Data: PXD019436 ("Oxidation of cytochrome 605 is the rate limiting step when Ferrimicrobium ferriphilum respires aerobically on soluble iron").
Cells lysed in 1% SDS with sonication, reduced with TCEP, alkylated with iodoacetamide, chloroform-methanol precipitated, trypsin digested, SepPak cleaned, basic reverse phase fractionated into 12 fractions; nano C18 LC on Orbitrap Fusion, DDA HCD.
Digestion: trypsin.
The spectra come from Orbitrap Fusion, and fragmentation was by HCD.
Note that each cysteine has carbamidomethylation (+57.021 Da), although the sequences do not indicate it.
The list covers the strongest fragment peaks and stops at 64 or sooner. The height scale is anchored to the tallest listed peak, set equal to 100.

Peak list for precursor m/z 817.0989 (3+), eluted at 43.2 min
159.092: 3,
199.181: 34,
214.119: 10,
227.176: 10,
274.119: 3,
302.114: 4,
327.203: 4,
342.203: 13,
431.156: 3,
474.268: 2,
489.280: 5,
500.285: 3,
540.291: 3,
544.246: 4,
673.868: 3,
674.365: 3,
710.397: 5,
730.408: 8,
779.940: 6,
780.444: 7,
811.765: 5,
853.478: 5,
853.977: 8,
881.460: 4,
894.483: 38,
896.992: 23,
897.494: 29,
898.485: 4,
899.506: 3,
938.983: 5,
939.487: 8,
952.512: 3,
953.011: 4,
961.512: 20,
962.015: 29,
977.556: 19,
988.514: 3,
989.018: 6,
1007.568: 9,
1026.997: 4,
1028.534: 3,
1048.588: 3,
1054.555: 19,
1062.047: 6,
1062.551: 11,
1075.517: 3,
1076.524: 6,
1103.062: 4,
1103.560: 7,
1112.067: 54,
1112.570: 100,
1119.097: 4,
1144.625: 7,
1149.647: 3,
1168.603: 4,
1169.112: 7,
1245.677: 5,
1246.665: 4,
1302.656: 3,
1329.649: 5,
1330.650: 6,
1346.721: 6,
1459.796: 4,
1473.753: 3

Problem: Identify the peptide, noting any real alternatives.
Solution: LIDWESFVLTTHLPSVVEHAR 99%

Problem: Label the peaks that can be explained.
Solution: 710.397 is y6, 894.483 is y8, 1007.568 is y9, 1144.625 is y10, 1245.677 is y11, 1346.721 is y12, 673.868 is y12^2, 1459.796 is y13, 730.408 is y13^2, 779.940 is y14^2, 853.478 is y15^2, 896.992 is y16^2, 961.512 is y17^2, 1054.555 is y18^2, 1112.067 is y19^2, 1168.603 is y20^2, 227.176 is b2, 342.203 is b3, 952.512 is y17-H2O^2, 953.011 is y17-NH3^2, 1103.062 is y19-H2O^2, 199.181 is a2, 274.119 is internal DW-CO, 302.114 is internal DW, 431.156 is internal DWE, 159.092 is imm W, 674.365 is y12^2+i, 780.444 is y14^2+i, 853.977 is y15^2+i, 897.494 is y16^2+i, 962.015 is y17^2+i, 1103.560 is y19-H2O^2+i, 1112.570 is y19^2+i, 1169.112 is y20^2+i

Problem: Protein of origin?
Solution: Short chain dehydrogenase (FEAC_14400, A0A0D8FU45), residues 494 to 514.

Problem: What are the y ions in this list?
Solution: y6, y8, y9, y10, y11, y12, y13, y14, y15, y16, y17, y18, y19 and y20.

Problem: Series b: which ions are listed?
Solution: b2 and b3.